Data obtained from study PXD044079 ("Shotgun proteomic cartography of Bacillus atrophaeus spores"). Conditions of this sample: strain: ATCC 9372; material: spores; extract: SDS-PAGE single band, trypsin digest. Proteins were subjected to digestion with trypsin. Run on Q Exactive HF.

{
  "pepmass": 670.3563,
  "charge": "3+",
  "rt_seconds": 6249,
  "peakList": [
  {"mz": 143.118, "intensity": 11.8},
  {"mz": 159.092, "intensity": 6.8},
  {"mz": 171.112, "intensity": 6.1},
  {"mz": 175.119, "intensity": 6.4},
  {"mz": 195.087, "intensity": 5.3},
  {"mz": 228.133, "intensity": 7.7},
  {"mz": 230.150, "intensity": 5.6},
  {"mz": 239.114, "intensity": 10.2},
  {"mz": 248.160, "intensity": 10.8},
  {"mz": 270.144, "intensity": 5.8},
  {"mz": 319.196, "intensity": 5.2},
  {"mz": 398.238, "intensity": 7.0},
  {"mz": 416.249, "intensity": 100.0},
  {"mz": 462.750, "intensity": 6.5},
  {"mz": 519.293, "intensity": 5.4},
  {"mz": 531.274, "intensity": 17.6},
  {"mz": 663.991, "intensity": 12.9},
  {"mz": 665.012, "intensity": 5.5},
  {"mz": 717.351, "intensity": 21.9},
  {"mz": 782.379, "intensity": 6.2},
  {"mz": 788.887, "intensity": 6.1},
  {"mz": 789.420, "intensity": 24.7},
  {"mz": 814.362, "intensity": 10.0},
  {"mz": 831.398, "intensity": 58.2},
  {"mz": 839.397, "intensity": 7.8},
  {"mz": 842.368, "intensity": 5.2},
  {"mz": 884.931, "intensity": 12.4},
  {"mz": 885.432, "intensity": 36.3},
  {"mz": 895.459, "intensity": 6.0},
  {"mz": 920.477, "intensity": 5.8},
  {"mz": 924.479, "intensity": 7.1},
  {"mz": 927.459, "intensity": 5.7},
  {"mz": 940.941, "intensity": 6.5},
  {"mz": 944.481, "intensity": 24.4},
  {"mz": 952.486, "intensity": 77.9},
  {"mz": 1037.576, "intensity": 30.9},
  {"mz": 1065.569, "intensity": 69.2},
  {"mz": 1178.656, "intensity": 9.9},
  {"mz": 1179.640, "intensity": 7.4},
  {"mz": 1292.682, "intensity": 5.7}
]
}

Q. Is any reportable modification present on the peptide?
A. Negative.

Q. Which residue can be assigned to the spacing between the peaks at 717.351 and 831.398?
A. The difference is 114.047, which corresponds to asparagine (N), residue mass 114.043.

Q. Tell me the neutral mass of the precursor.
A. Computed: 2008.047 Da. Method: (m/z − 1.00728) × 3.

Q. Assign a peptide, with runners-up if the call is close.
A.
- GLIYRGEYIINWDPATK (99%)

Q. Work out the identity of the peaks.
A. 248.160 = y2 +TK, 319.196 = y3 +A, 416.249 = y4 +P, 531.274 = y5 +D, 717.351 = y6 +W, 831.398 = y7 +N, 944.481 = y8 +I, 171.112 = b2 +GL, 789.420 = b7, 952.486 = b8 +Y, 1065.569 = b9 +I, 1178.656 = b10 +I, 1292.682 = b11 +N, 230.150 = y2-H2O, 398.238 = y4-H2O, 814.362 = y7-NH3, 927.459 = y8-NH3, 788.887 = b13-NH3++, 143.118 = a2, 1037.576 = a9, 228.133 = internal-IN, 270.144 = internal-PAT, 159.092 = imm(W)